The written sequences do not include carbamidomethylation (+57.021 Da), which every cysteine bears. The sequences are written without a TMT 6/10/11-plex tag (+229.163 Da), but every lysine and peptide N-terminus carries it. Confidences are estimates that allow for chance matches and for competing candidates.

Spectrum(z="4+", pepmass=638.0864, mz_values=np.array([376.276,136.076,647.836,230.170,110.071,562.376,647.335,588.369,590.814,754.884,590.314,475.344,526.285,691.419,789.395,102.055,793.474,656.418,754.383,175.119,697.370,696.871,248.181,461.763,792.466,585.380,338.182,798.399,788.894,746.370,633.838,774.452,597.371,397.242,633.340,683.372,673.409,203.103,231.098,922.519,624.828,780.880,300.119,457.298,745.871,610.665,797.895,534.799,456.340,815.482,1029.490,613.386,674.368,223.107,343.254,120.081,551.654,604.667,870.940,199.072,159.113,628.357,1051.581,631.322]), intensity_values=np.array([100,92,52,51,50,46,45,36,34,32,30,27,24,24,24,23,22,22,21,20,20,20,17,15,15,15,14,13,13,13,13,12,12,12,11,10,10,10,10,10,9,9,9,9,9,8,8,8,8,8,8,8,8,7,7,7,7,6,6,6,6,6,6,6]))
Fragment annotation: 102.06 is Imm-E | 110.07 is Imm-H | 136.08 is Imm-Y | 203.10 is internal-TE-CO | 230.17 is whole tag | 231.10 is internal-TE | 343.25 is b1 | 376.28 is y1 | 397.24 is b5 2+ | 456.34 is b2 | 461.76 is b6 2+ | 475.34 is y2 | 526.29 is b7 2+ | 562.38 is y3 | 585.38 is b3 | 590.31 is b8 2+ | 590.81 is b8 2+ iso1 | 647.34 is b9 2+ | 647.84 is b9 2+ iso1 | 656.42 is b4 | 673.41 is y4-H2O | 691.42 is y4 | 696.87 is b10 2+ | 697.37 is b10 2+ iso1 | 745.87 is b11-NH3 2+ | 746.37 is b11-NH3 2+ iso1 | 754.38 is b11 2+ | 754.88 is b11 2+ iso1 | 774.45 is y5-H2O | 788.89 is b12-H2O 2+ | 789.40 is b12-H2O 2+ iso1 | 792.47 is y5 | 793.47 is b5 | 797.90 is b12 2+ | 798.40 is b12 2+ iso1 | 922.52 is b6
Ranking: {"LLEAHEEQNVDSYTESVK": "99%"}
Modified residues: only the fixed ones
Elemental formula: C105[13C]8H179N25[15N]2O39
Source protein: Alpha-soluble NSF attachment protein (Napa, P54921)
Location: 247-264
Precursor neutral mass: 2548.316 Da

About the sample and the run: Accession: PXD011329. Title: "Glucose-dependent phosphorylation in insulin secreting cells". The sample under study is from Rattus norvegicus. Conditions of this sample: strain: INS-1E; material: cell lysate; medium: Krebs-Ringer bicarbonate HEPES buffer; extract: TiO2 phosphopeptide-enriched; multiplexed conditions: high glucose 16.7 mM and low glucose 2.5 mM at 5, 30 and 60 min. Protease: trypsin. Instrument: LTQ Orbitrap Elite.